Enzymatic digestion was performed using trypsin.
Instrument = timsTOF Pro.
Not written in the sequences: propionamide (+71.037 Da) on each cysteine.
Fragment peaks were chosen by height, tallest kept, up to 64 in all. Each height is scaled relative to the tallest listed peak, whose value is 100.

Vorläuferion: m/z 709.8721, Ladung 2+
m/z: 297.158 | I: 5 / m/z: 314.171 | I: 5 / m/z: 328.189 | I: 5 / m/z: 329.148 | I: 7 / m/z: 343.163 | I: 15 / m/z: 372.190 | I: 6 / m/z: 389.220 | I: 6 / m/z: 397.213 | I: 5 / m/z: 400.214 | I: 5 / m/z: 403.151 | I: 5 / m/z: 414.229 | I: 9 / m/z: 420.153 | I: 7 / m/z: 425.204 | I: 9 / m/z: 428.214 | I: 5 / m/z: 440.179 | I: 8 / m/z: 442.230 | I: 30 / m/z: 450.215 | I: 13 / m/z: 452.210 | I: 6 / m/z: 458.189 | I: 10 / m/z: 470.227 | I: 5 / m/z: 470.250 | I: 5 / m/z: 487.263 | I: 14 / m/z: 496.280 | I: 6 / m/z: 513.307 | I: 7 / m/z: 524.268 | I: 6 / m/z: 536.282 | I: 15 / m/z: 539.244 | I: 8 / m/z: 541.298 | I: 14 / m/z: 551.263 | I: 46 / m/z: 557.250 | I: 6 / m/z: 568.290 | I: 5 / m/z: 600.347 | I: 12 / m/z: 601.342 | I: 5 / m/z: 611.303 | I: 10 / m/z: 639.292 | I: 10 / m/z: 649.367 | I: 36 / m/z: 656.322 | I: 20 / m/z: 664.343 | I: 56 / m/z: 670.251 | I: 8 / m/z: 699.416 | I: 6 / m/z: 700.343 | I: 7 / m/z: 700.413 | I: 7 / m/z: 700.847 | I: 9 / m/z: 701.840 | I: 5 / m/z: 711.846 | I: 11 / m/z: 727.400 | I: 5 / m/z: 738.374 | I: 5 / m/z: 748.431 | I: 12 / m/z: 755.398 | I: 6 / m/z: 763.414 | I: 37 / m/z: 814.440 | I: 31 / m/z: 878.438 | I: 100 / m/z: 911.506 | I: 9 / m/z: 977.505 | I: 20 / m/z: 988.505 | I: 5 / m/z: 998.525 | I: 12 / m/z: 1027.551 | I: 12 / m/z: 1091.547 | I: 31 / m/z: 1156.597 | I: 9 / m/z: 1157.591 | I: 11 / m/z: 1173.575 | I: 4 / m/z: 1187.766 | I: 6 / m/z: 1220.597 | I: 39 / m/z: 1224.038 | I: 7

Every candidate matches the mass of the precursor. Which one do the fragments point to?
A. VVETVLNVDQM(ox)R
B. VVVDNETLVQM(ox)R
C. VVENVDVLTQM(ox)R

It's C: VVENVDVLTQM(ox)R. Match counts for b and y ions: 4 for A, 4 for B and 13 for C.

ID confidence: confident
Matched peaks: 314.171 internal VDV | 328.189 b3 | 329.148 internal NVD | 343.163 internal VEN | 425.204 b4-NH3 | 428.214 internal NVDV | 442.230 b4 | 450.215 y3 | 458.189 internal ENVD | 487.263 y4-CH4SO | 513.307 a5 | 524.268 b5-NH3 | 541.298 b5 | 551.263 y4 | 600.347 y5-CH4SO | 639.292 b6-NH3 | 656.322 b6 | 664.343 y5 | 699.416 y6-CH4SO | 727.400 a7 | 738.374 b7-NH3 | 755.398 b7 | 763.414 y6 | 814.440 y7-CH4SO | 878.438 y7 | 977.505 y8 | 1027.551 y9-CH4SO | 1091.547 y9 | 1156.597 y10-CH4SO | 1157.591 y10-CH4SO M+1 | 1220.597 y10